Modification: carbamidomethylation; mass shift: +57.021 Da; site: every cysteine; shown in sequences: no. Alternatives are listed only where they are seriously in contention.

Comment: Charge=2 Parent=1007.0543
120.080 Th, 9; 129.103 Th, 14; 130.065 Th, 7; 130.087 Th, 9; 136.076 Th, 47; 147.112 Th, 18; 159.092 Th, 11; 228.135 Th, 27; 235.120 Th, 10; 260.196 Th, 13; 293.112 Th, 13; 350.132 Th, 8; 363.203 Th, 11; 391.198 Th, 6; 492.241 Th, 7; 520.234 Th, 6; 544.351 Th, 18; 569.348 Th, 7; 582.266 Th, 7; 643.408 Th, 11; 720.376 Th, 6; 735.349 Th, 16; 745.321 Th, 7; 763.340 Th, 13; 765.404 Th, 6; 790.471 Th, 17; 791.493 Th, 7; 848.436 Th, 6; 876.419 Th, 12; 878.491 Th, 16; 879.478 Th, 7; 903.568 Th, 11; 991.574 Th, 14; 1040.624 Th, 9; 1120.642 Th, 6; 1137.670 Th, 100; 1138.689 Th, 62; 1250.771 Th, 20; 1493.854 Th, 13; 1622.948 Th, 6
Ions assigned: 147.11 = y1, 260.20 = y2, 544.35 = y5, 643.41 = y6, 790.47 = y7, 903.57 = y8, 1040.62 = y9, 1137.67 = y10, 569.35 = y10++, 1250.77 = y11, 1493.85 = y13, 228.14 = b3, 391.20 = b4, 520.23 = b5, 763.34 = b7, 876.42 = b8, 129.10 = y1-H2O, 130.09 = y1-NH3, 1120.64 = y10-NH3, 745.32 = b7-H2O, 363.20 = a4, 492.24 = a5, 735.35 = a7, 235.12 = internal PH, 293.11 = internal YE, 350.13 = internal YEG, 120.08 = immonium F, 136.08 = immonium Y, 159.09 = immonium W
Sequences that fit:
* GGLYEGWLPHLFVGNLLK (99%)
Chemical formula: C98H145N23O23; Calculated monoisotopic mass: 2012.0884 Da; Error: +2.8 ppm; Backbone bonds with an ion: 12 of 17; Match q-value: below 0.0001; Measured neutral mass: 2012.094 Da

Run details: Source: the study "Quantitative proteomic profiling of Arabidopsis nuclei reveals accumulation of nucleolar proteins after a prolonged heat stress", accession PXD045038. Source species: Arabidopsis thaliana. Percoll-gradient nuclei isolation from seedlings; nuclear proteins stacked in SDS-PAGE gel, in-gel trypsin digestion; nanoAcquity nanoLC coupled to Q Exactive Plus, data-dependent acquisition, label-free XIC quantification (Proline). Conditions of this sample: strain: Col-0; material: seedling nuclei; time: 15-day-old seedlings; medium: MS medium with 1% sucrose; extract: nuclear protein extract. Digestion of the proteins employed trypsin. MS instrument: Q Exactive Plus.